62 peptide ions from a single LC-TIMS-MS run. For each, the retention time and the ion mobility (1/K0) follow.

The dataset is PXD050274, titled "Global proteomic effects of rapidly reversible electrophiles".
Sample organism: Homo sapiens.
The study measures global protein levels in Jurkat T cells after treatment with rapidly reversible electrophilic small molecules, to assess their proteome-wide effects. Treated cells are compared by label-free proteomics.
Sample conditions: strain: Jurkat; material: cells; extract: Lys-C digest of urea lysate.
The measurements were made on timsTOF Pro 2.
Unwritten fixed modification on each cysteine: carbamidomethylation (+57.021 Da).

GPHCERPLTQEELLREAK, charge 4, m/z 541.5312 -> 1/K0 0.836, RT 22.9 min
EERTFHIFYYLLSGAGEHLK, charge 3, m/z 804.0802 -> 1/K0 1.018, RT 42.7 min
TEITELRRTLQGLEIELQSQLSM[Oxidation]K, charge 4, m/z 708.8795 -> 1/K0 0.901, RT 49.5 min
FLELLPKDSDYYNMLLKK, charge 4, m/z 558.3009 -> 1/K0 0.861, RT 40.9 min
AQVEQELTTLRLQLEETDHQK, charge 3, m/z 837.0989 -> 1/K0 1.016, RT 36.8 min
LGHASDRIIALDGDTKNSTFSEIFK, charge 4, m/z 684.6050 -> 1/K0 0.913, RT 35.3 min
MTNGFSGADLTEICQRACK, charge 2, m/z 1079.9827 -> 1/K0 1.271, RT 31.3 min
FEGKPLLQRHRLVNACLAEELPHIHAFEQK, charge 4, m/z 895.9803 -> 1/K0 1.067, RT 31.8 min
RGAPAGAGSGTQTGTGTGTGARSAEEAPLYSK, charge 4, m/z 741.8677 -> 1/K0 1.001, RT 20.1 min
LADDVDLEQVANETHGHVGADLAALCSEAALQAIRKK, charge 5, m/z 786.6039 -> 1/K0 1.056, RT 39.7 min
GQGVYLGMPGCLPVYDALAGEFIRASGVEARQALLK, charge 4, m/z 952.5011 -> 1/K0 1.114, RT 52.4 min
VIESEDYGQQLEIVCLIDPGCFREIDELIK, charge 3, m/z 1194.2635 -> 1/K0 1.114, RT 52.8 min
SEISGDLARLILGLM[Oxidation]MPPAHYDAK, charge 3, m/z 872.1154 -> 1/K0 1.087, RT 53.3 min
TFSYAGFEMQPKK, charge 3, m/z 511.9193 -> 1/K0 0.793, RT 30.1 min
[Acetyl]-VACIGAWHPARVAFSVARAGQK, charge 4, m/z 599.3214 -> 1/K0 0.869, RT 36.0 min
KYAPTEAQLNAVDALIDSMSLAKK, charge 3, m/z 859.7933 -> 1/K0 1.056, RT 44.2 min
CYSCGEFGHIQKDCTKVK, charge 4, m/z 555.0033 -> 1/K0 0.829, RT 20.3 min
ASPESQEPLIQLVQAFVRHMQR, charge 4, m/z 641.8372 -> 1/K0 0.832, RT 53.6 min
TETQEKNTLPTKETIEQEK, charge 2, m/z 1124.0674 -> 1/K0 1.191, RT 19.9 min
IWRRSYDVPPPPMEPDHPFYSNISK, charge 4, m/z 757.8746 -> 1/K0 1.010, RT 31.1 min
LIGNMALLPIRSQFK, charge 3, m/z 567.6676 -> 1/K0 0.858, RT 39.0 min
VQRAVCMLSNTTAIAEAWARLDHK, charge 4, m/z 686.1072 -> 1/K0 0.894, RT 39.9 min
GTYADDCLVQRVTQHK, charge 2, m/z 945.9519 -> 1/K0 1.163, RT 25.9 min
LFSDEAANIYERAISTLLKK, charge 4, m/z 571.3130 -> 1/K0 0.805, RT 48.1 min
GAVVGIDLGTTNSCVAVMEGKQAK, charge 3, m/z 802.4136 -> 1/K0 1.044, RT 34.0 min
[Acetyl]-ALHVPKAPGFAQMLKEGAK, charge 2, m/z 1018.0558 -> 1/K0 1.188, RT 34.8 min
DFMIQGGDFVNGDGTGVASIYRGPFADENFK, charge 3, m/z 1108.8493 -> 1/K0 1.044, RT 44.6 min
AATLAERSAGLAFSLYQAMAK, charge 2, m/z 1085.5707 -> 1/K0 1.271, RT 46.7 min
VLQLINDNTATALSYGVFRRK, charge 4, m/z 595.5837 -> 1/K0 0.827, RT 38.3 min
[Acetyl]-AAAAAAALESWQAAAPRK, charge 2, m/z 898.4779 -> 1/K0 1.173, RT 44.6 min
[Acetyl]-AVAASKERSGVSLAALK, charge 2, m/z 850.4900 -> 1/K0 1.110, RT 26.2 min
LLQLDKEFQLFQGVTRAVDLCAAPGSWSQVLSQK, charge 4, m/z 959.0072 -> 1/K0 1.129, RT 51.4 min
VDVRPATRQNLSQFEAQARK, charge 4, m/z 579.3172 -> 1/K0 0.877, RT 23.9 min
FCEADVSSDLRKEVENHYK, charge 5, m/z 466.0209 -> 1/K0 0.754, RT 30.1 min
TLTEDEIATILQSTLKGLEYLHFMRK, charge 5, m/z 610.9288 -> 1/K0 0.826, RT 55.6 min
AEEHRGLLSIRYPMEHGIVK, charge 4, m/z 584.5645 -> 1/K0 0.839, RT 28.2 min
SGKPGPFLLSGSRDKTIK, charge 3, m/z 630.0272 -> 1/K0 0.930, RT 22.7 min
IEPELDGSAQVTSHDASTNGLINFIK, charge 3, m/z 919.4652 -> 1/K0 1.148, RT 39.0 min
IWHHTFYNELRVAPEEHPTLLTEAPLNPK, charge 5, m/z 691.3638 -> 1/K0 0.942, RT 63.2 min
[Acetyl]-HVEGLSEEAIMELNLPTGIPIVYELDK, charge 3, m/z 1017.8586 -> 1/K0 1.045, RT 55.8 min
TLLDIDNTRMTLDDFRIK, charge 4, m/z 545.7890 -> 1/K0 0.807, RT 40.1 min
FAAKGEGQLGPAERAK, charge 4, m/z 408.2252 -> 1/K0 0.775, RT 17.9 min
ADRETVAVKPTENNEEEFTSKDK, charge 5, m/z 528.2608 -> 1/K0 0.827, RT 19.9 min
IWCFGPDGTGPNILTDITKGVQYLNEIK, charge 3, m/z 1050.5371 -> 1/K0 1.015, RT 55.9 min
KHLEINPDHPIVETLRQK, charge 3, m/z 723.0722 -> 1/K0 0.957, RT 24.1 min
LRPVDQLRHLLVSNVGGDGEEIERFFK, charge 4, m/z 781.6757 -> 1/K0 0.989, RT 44.1 min
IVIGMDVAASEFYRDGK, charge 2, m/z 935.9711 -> 1/K0 1.201, RT 37.2 min
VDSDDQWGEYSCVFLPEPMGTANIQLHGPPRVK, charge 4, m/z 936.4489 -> 1/K0 0.988, RT 41.3 min
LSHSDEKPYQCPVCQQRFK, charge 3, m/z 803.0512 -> 1/K0 0.933, RT 19.6 min
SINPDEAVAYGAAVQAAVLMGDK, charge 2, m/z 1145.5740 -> 1/K0 1.231, RT 47.6 min
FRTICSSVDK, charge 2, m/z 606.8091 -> 1/K0 0.899, RT 19.9 min
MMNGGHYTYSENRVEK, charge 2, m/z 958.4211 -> 1/K0 1.100, RT 18.7 min
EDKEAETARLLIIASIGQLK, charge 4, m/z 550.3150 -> 1/K0 0.822, RT 44.0 min
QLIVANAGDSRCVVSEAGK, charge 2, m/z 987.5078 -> 1/K0 1.186, RT 26.1 min
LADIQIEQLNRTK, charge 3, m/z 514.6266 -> 1/K0 0.797, RT 28.4 min
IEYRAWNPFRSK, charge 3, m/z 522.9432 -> 1/K0 0.778, RT 29.9 min
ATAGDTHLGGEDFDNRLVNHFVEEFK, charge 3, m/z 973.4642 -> 1/K0 0.955, RT 38.8 min
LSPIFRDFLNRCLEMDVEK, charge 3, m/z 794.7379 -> 1/K0 0.991, RT 42.1 min
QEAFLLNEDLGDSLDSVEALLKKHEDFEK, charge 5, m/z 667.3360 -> 1/K0 0.927, RT 47.5 min
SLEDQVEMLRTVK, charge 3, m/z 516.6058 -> 1/K0 0.775, RT 33.2 min
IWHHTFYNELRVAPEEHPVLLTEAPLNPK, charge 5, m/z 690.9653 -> 1/K0 0.954, RT 34.5 min
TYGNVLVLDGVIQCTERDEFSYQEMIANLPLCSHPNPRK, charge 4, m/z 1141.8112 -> 1/K0 1.059, RT 48.4 min